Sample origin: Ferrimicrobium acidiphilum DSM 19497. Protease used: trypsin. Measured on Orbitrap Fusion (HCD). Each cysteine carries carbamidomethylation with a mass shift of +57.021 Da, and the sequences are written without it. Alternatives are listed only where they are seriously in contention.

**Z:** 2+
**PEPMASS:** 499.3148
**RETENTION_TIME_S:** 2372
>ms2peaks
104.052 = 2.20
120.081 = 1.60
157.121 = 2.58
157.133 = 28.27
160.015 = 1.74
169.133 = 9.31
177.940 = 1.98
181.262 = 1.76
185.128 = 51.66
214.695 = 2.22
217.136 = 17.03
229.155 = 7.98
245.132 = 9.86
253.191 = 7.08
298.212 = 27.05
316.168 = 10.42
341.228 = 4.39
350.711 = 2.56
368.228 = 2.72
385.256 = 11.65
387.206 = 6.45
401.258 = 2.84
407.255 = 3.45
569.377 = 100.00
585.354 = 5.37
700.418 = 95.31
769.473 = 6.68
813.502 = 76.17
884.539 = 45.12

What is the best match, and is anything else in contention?
IALMAIRPL (very high, 99%)

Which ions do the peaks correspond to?
y5 569.377, y6 700.418, y7 813.502, b2 185.128, y8 884.539, a2 157.133, b3 298.212, LM-CO internal 217.136, y3 385.256, ALM internal 316.168, LM internal 245.132, y2 229.155, b7 769.473, ALMA internal 387.206, AIR internal 341.228, y7++ 407.255, y3-NH3 368.228, y6++ 350.711, Imm-M 104.052

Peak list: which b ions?
b2, b3 and b7.